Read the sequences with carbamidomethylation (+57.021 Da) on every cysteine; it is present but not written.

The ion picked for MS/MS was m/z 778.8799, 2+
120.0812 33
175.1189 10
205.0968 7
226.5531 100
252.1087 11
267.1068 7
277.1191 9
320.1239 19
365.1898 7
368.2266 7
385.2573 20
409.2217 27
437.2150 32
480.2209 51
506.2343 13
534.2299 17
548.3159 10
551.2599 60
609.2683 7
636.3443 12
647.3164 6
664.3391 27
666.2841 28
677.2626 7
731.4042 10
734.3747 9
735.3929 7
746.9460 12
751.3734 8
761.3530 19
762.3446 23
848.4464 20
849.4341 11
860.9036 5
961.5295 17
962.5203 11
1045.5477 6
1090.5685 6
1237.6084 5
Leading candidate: FGDFELNWYPLR (prob. 0.99)
Molecular formula: C76H101N17O19; Calculated mass: 1555.7460 Da; Precursor mass error: -0.5 ppm; Backbone bonds with an ion: 8 of 11; Source protein: Beta-glucosidase/6-phospho-beta-glucosidase/beta-galactosidase (SAMN02745226_00405, A0A1M7S144); Organism: Fervidobacterium gondwanense; Neutral mass: 1555.745 Da; Residues whose order the peaks leave open: F1-G2, N7-W8, P10-L11
Fragment annotation:
120.08	imm(F)
175.12	y1
205.10	b2
320.12	b3
368.23	y3-NH3
385.26	y3
548.32	y4
848.45	y6
961.53	y7
1090.57	y8

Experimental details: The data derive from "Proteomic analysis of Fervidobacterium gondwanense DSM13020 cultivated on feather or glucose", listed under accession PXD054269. Organism(s): Fervidobacterium gondwanense DSM 13020. Sample conditions: strain: DSM 13020; genome: CP126501. The protease here was trypsin. These spectra were measured on Orbitrap Exploris 480.